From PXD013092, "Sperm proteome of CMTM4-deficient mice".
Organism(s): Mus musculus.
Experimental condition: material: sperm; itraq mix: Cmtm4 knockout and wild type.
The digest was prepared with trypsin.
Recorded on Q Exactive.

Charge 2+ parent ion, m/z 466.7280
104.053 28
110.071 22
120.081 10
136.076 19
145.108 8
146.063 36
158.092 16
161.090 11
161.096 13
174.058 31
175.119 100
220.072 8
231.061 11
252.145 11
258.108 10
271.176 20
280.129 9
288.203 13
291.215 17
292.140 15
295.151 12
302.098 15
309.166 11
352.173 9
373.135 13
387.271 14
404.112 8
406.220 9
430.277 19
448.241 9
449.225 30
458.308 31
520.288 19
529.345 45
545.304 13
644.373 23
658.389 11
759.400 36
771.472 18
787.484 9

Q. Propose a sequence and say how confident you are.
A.
#1 (+42.01)-MDDAAVLR (very strong, 99%)

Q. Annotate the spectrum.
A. 104.053 imm. M | 146.063 a1 | 158.092 y1-NH3 | 174.058 b1 | 175.119 y1 | 231.061 internal DD | 258.108 internal DAA | 271.176 y2-NH3 | 288.203 y2 | 302.098 internal DDA | 373.135 internal DDAA | 387.271 y3 | 404.112 b3 | 458.308 y4 | 529.345 y5 | 644.373 y6 | 759.400 y7

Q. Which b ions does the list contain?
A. b1 and b3.

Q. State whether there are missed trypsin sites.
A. Zero.